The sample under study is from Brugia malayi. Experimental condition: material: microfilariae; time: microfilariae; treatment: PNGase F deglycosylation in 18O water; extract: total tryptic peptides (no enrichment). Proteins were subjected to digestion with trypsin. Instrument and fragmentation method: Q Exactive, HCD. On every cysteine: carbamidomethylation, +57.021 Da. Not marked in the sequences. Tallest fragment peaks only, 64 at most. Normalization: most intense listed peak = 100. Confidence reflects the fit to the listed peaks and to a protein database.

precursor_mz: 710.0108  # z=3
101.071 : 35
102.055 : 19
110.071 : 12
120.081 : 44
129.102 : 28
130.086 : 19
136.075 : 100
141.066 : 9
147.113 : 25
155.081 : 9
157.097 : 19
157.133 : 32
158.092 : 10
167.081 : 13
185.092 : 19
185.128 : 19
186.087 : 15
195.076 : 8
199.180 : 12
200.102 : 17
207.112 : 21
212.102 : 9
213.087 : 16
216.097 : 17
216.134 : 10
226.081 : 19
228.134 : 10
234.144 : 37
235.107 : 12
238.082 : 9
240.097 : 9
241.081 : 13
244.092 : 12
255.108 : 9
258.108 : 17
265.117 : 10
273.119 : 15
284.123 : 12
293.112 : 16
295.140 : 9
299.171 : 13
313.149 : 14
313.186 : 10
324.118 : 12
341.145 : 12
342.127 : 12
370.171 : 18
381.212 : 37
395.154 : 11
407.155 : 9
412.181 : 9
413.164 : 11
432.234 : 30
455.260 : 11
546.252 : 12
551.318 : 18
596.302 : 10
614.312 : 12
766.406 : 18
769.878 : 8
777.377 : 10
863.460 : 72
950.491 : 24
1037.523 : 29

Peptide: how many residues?
Residue count: 20.

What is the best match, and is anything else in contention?
  LAQETAYENASSPSQGIFSK (confidence 99%)

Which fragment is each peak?
136.075 is imm Y | 863.460 is y8 | 120.081 is imm F | 381.212 is y3 | 234.144 is y2 | 101.071 is imm Q | 157.133 is a2 | 432.234 is y8^2+ | 1037.523 is y10 | 129.102 is y1-18 | 147.113 is y1 | 950.491 is y9 | 207.112 is internal-AY-28 | 226.081 is internal-EN-18 | 102.055 is imm E | 185.092 is internal-SP | 185.128 is b2 | 157.097 is internal-SP-28 | 130.086 is y1-17 | 551.318 is y5 | 766.406 is y7 | 370.171 is internal-PSQG | 258.108 is internal-QE | 216.097 is internal-SQ | 200.102 is internal-AQ | 293.112 is internal-YE | 186.087 is internal-NA | 273.119 is internal-NAS | 313.149 is internal-PSQ | 167.081 is internal-SP-18 | 299.171 is internal-QGI | 235.107 is internal-AY | 244.092 is internal-EN | 614.312 is b6 | 216.134 is y2-18 | 313.186 is b3 | 265.117 is internal-YE-28 | 777.377 is b7 | 596.302 is b6-18 | 158.092 is internal-NA-28 | 407.155 is internal-YEN | 240.097 is internal-QE-18 | 295.140 is internal-PSQ-18 | 255.108 is internal-NAS-18

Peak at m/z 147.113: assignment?
The peak at m/z 147.113 is y1: the last residue (K), charge 1+.

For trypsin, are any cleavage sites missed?
It has none.

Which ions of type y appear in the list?
y1, y2, y3, y5, y7, y8, y9 and y10.